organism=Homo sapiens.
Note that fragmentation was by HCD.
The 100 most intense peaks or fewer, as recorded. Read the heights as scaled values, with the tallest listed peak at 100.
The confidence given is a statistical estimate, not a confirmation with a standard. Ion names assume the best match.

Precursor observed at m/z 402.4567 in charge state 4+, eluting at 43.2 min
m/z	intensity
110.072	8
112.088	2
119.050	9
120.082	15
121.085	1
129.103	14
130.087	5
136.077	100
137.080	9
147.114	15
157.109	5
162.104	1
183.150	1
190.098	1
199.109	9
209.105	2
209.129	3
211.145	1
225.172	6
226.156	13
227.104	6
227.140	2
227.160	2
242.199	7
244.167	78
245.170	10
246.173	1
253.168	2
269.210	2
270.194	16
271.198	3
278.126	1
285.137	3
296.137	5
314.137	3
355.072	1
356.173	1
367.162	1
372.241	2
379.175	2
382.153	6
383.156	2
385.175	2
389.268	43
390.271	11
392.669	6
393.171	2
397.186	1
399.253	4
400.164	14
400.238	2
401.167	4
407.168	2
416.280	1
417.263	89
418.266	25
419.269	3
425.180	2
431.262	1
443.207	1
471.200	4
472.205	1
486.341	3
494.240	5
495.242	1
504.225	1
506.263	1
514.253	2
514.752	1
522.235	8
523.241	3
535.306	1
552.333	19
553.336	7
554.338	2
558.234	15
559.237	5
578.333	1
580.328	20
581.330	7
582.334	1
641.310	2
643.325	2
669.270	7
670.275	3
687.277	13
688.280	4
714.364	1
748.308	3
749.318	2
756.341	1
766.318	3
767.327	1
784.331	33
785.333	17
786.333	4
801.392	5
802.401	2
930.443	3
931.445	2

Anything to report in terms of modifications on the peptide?
No, none to report.

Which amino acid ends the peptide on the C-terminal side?
Residue: lysine (K).

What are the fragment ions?
147.114 = y1 +K, 244.167 = y2 +P, 506.263 = y4 +FD, 643.325 = y5 +H, 714.364 = y6 +A, 801.392 = y7 +S, 930.443 = y8 +E, 514.253 = y9²⁺ +P, 270.194 = b2 +RL, 417.263 = b3 +F, 580.328 = b4 +Y, 129.103 = y1-H2O, 130.087 = y1-NH3, 226.156 = y2-H2O, 227.140 = y2-NH3, 253.168 = b2-NH3, 399.253 = b3-H2O, 400.238 = b3-NH3, 242.199 = a2, 389.268 = a3, 552.333 = a4, 199.109 = int(PE-CO), 209.105 = int(AH), 227.104 = int(PE), 278.126 = int(SAH-H2O), 285.137 = int(HF), 296.137 = int(SAH), 314.137 = int(PES), 356.173 = int(AHF), 385.175 = int(PESA), 400.164 = int(HFD), 425.180 = int(ESAH), 443.207 = int(SAHF), 471.200 = int(AHFD), 522.235 = int(PESAH), 110.072 = H immonium, 112.088 = R-NH3 immonium, 120.082 = F immonium, 136.077 = Y immonium, 121.085 = F immonium isotope, 137.080 = Y immonium isotope, 227.160 = y2-H2O isotope, 245.170 = y2 isotope, 246.173 = y2 2nd isotope, 271.198 = b2 isotope, 390.271 = a3 isotope, 401.167 = int(HFD) isotope, 418.266 = b3 isotope, 419.269 = b3 2nd isotope, 472.205 = int(AHFD) isotope, 514.752 = y9²⁺ isotope, 523.241 = int(PESAH) isotope, 553.336 = a4 isotope, 554.338 = a4 2nd isotope, 581.330 = b4 isotope, 582.334 = b4 2nd isotope, 802.401 = y7 isotope, 931.445 = y8 isotope

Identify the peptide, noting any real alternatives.
#1 RLFYPESAHFDPK	0.99